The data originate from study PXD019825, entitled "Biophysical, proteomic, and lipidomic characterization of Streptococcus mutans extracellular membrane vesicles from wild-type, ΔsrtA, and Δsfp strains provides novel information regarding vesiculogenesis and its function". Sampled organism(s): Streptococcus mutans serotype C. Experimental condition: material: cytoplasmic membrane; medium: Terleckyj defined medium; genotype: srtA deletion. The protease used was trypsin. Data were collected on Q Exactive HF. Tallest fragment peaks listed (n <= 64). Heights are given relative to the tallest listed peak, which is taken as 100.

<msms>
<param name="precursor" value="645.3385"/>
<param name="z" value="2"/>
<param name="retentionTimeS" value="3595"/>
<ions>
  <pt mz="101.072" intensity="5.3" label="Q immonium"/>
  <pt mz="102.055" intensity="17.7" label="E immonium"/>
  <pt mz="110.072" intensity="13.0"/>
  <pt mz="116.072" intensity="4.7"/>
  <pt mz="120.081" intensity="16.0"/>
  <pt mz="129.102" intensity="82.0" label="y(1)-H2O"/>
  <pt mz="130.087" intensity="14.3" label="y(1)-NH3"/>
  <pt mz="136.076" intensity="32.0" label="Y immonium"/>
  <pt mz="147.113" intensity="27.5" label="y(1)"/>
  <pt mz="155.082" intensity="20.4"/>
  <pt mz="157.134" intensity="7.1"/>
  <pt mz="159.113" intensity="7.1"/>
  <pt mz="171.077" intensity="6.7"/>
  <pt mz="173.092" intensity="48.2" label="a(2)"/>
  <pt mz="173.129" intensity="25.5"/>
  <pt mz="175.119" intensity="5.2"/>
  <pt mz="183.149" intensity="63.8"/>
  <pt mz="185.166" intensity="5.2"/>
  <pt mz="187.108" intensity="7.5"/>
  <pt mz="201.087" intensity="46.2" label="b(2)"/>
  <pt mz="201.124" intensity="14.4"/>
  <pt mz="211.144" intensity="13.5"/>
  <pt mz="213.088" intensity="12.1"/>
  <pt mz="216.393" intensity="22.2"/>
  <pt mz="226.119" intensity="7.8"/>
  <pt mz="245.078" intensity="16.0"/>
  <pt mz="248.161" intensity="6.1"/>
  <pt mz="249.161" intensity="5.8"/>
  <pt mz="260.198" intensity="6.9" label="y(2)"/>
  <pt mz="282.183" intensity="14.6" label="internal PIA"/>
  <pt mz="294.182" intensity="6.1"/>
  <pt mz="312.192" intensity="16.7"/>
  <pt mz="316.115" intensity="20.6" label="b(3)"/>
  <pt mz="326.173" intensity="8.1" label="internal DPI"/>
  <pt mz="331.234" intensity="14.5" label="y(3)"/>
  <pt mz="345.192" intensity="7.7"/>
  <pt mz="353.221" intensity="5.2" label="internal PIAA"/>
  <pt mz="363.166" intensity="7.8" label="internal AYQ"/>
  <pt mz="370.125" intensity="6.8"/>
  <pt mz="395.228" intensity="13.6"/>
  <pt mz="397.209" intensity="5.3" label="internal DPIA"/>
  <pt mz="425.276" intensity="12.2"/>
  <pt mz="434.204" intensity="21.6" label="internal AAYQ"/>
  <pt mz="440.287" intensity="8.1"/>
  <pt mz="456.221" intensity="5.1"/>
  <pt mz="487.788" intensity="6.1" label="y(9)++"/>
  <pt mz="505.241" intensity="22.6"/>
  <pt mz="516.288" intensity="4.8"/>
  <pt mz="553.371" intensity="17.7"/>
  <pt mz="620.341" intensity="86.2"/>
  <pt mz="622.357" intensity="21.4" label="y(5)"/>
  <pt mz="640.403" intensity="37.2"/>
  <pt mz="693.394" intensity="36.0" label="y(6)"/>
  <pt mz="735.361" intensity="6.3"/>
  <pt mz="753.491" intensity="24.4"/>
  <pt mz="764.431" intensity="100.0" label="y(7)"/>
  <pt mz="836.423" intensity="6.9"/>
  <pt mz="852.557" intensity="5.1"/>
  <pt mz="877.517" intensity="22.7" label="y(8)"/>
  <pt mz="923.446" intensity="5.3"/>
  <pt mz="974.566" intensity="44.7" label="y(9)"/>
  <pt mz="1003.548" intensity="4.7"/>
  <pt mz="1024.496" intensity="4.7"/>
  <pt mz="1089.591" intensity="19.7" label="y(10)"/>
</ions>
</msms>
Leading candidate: AEDPIAAYQAIK, near certain, 99%
Molecular formula: C58H92N14O19
Bonds covered: 9 of 11
Taxon: Streptococcus mutans
Observed mass: 1288.662 Da
Residues whose order the peaks leave open: A1-E2, Y8-Q9